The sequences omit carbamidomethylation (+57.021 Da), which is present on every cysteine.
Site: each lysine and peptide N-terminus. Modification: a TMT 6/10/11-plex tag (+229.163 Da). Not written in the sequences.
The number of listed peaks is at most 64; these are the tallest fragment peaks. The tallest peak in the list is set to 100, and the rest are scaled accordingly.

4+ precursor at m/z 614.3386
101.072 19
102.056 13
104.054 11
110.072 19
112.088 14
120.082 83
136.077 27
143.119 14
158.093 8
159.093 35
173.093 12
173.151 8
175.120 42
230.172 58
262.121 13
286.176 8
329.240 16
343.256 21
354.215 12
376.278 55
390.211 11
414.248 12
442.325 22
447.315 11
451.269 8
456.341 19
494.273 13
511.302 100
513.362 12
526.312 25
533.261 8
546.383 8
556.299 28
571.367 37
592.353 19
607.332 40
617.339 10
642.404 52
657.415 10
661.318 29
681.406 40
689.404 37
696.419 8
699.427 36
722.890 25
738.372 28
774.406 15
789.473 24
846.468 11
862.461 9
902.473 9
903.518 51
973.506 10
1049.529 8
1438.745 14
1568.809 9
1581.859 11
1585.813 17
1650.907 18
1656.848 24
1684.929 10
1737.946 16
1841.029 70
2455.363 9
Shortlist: unidentified

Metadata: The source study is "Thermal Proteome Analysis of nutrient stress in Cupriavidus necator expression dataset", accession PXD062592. organism=Cupriavidus necator H16. Experimental condition: strain: H16; material: cells. The protease here was trypsin. Instrument | Q Exactive. Charge deconvolution was applied to those fragments whose charge was readable.